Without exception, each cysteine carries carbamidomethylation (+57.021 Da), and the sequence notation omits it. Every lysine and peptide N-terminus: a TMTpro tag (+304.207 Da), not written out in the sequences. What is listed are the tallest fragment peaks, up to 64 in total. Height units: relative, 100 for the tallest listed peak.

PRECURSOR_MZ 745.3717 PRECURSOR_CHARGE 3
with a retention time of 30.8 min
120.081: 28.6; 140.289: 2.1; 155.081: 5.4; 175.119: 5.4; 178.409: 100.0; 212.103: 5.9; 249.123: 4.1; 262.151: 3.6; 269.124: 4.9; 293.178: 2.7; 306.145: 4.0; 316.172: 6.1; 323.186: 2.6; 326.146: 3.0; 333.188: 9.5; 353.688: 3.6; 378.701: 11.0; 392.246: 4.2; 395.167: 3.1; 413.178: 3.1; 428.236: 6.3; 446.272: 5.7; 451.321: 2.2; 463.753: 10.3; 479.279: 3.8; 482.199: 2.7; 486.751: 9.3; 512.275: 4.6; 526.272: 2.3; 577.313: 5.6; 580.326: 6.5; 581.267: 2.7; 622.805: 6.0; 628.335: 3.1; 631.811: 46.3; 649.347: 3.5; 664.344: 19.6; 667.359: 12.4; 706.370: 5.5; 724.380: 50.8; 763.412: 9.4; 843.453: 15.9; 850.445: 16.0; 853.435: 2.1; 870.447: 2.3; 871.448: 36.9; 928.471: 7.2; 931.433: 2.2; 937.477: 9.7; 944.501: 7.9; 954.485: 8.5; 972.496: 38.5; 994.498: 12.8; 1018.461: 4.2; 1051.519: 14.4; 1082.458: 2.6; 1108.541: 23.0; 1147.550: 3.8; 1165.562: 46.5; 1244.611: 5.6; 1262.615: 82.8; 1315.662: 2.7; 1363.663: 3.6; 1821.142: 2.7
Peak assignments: 175.119 = y1; 262.151 = y2; 333.188 = y3; 446.272 = y4; 577.313 = y5; 664.344 = y6; 763.412 = y7; 850.445 = y8; 937.477 = y9; 994.498 = y10; 1051.519 = y11; 1108.541 = y12; 1165.562 = y13; 1262.615 = y14; 631.811 = y14++; 1363.663 = y15; 392.246 = b1; 479.279 = b2; 580.326 = b3; 667.359 = b4; 724.380 = b5; 871.448 = b6; 972.496 = b7; 1147.550 = y13-H2O; 1244.611 = y14-H2O; 622.805 = y14-H2O++; 649.347 = b4-H2O; 706.370 = b5-H2O; 853.435 = b6-H2O; 954.485 = b7-H2O; 843.453 = a6; 944.501 = a7; 155.081 = internal-PG; 212.103 = internal-PGG; 249.123 = internal-FT; 269.124 = internal-PGGG; 306.145 = internal-GFT; 326.146 = internal-PGGGG; 413.178 = internal-PGGGGS; 120.081 = imm. F
Match: SSTSGFTPGGGGSSVSMIASR
Posterior probability: 99%
Close rivals: -
Error: -1.6 ppm | Cleavages seen: 20 of 20 | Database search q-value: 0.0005 | Source protein: Nuclear autoantigenic sperm protein (NASP, P49321) | Location: 677-697 | Taxon: Homo sapiens | Neutral mass: 2233.093 Da | Specificity: one end was not made by the enzyme | Residues the ladder does not order: none

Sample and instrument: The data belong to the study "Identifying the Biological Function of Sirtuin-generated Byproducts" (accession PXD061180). Source species: Homo sapiens. Conditions of this sample: strain: HCT116; material: cell lysate; extract: soluble fraction after 48-58 °C heat gradient; multiplexed treatments: water control, O-acetyl-ADP-ribose, ADP-ribose, nicotinamide, NAD, AMP (1 mM each). The protease here was trypsin. Spectra from Orbitrap Fusion Lumos, fragmentation method HCD.